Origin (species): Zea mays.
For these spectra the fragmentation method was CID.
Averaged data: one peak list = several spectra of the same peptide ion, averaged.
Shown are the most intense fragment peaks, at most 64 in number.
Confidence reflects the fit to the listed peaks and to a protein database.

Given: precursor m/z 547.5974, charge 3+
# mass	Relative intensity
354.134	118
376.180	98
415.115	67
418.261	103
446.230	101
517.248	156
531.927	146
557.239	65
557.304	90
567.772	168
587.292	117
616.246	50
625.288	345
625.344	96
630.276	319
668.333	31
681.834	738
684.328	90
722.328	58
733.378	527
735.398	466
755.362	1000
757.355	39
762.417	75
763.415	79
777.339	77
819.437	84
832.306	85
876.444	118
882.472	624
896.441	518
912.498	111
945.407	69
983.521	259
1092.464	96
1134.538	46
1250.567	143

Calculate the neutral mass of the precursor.
The expression (m/z − 1.00728) × 3 evaluates to 1639.770 Da.

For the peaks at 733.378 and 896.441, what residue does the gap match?
The gap amounts to 163.063; the matching residue is tyrosine (Y) at residue mass 163.063.

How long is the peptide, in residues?
The peptide has 13 residues.

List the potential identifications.
MFLDTHYWETGIK
Reliability: almost certain
Lower-ranked matches: none in contention

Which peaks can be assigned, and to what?
y4 = 418.261 | y6 = 733.378 | y7 = 896.441 | y8^2+ = 517.248 | y9 = 1134.538 | y9^2+ = 567.772 | y10^2+ = 625.288 | y11^2+ = 681.834 | y12^2+ = 755.362 | DTH internal = 354.134 | FLD internal = 376.180 | HYWE internal = 616.246

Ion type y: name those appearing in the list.
y4, y6, y7, y8, y9, y10, y11 and y12.

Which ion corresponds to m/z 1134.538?
Identity of m/z 1134.538: y9 - the last 9 residues (THYWETGIK), charge 1+.